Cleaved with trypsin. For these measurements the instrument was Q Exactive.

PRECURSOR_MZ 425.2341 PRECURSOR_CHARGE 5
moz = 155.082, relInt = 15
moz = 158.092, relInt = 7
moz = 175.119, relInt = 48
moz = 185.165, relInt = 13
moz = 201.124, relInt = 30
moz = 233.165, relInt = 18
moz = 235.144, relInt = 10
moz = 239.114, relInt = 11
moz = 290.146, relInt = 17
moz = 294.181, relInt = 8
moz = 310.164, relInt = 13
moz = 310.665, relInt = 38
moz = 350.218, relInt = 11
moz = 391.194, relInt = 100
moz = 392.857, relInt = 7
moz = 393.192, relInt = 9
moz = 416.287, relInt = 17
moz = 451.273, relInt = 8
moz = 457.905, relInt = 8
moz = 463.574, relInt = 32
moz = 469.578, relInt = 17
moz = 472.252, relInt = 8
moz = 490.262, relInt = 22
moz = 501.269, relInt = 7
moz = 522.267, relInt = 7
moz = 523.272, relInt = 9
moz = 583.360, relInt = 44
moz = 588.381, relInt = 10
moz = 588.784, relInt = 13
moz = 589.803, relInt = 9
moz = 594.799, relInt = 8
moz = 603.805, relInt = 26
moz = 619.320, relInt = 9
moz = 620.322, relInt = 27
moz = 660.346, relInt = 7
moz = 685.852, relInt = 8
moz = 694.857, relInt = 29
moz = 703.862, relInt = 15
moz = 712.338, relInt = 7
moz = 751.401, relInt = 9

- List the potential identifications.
  VLHTPGHTPEHISLLVTDR (0.99)

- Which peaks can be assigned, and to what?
  391.194 y3
175.119 y1
201.124 internal IS
694.857 b13-H2O++
603.805 b11++
490.262 y4
469.578 b13+++
290.146 y2
703.862 b13++
155.082 internal PG
185.165 a2
239.114 internal HT
350.218 b3
751.401 b14-H2O++
594.799 b11-H2O++
472.252 y4-H2O
660.346 b12++
158.092 y1-NH3

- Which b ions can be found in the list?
  b3, b11, b12 and b13.

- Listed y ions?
  y1, y2, y3 and y4.

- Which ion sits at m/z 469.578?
  m/z 469.578: b13+++, the first 13 residues (VLHTPGHTPEHIS), charge 3+.